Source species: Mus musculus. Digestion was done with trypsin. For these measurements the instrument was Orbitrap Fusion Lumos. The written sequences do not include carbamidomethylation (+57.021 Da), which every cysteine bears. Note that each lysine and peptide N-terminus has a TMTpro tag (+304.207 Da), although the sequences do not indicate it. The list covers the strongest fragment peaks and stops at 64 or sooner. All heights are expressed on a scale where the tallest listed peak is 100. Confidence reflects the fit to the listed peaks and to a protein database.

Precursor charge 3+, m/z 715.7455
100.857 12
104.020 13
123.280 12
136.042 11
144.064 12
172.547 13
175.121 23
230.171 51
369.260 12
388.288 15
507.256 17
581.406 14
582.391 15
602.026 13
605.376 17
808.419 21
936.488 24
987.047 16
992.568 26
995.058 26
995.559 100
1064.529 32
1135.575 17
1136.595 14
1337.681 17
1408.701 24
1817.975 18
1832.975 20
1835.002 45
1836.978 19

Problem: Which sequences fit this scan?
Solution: KATTAQQTSLSSGTR
Reliability: almost certain, 99%
Also possible: none

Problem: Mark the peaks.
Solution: 175.121: y(1), 369.260: b(1)^2, 507.256: y(5), 605.376: b(6)^2, 808.419: y(8), 936.488: y(9), 1064.529: y(10), 1135.575: y(11), 1337.681: y(13), 1408.701: y(14)

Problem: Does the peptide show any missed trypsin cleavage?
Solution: Missed cleavages: 1; C-terminal to K1.

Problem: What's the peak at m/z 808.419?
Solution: The peak at m/z 808.419 comes from y(8), that is, the last 8 residues (TSLSSGTR), charge 1+.